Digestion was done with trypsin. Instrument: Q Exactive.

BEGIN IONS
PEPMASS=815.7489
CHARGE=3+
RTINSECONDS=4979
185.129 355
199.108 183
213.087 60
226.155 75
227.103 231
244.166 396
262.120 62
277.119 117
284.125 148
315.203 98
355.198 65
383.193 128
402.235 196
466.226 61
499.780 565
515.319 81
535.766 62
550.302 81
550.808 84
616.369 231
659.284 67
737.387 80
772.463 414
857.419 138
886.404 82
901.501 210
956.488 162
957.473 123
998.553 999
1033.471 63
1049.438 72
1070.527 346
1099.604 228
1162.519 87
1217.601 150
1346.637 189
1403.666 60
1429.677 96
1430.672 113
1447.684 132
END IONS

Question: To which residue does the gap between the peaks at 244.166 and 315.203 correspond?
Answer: Difference 71.037, in line with alanine (A) (residue mass 71.037).

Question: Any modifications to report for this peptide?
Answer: No modification to report.

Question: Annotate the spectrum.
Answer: 244.166: y2; 315.203: y3; 402.235: y4; 515.319: y5; 616.369: y6; 772.463: y8; 901.501: y9; 998.553: y10; 499.780: y10^2; 1099.604: y11; 550.302: y11^2; 185.129: b2; 857.419: b8; 956.488: b9; 1070.527: b10; 535.766: b10^2; 1217.601: b11; 1346.637: b12; 1447.684: b13; 226.155: y2-H2O; 1429.677: b13-H2O; 1430.672: b13-NH3; 199.108: int(TP); 227.103: int(PE); 262.120: int(NF); 277.119: int(FE); 284.125: int(PEG); 383.193: int(PEGV); 550.808: y11^2 M+1

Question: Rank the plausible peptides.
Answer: LALGYSHDVNFETPEGVTISAPK
Confidence in the match: 0.99
Other possibilities: none

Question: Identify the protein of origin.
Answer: Large ribosomal subunit protein uL6 (rplF, A1B042), residues 105 to 127.

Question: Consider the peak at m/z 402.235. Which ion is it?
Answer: That peak, m/z 402.235, is y4: the last 4 residues (SAPK), charge 1+.

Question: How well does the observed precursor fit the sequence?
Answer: The calculated m/z comes out at 815.7481, for an error of +1.0 ppm.

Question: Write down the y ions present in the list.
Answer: y2, y3, y4, y5, y6, y8, y9, y10 and y11.